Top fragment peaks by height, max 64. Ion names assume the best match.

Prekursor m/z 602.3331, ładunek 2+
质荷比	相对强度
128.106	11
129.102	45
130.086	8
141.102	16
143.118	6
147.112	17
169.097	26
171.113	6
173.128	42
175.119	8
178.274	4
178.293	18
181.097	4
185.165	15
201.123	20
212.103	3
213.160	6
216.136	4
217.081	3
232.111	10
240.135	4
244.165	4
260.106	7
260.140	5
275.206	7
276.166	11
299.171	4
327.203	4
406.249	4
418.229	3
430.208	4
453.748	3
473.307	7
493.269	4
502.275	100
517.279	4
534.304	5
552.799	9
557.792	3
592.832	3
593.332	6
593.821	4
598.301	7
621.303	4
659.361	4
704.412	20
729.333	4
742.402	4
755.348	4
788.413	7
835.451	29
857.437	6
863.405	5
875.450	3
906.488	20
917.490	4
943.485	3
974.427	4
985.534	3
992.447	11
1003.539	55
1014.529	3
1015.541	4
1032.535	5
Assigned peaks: 502.275 = y9++; 1003.539 = y9; 129.102 = y1-H2O; 173.128 = a2; 835.451 = y7; 169.097 = internal PA; 906.488 = y8; 201.123 = b2; 704.412 = y6; 147.112 = y1; 141.102 = internal PA-CO; 232.111 = internal QM-CO; 552.799 = y10++; 130.086 = y1-NH3; 598.301 = internal PAMGIQ; 275.206 = y2; 260.106 = internal QM; 593.332 = prec-H2O++; 171.113 = internal GI; 143.118 = internal GI-CO; 260.140 = internal MK; 534.304 = y4; 299.171 = internal GIQ; 406.249 = y3; 517.279 = y4-NH3; 430.208 = internal MGIQ; 593.821 = prec-NH3++; 453.748 = y8++; 418.229 = y7++
Likeliest peptide: VTPAMGIQMKK - firm
Modified residues: none; Chemical formula: C52H94N14O14S2; Calculated mass: 1202.6515 Da; Bonds covered: 9 of 10; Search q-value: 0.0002; From protein: Piwi-like protein 1 (Piwil1, Q9JMB7); Position in protein: 519-529

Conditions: The sample was taken from Mus musculus. The digesting enzyme was trypsin. Mass spectrometer LTQ Orbitrap Elite, fragmentation HCD.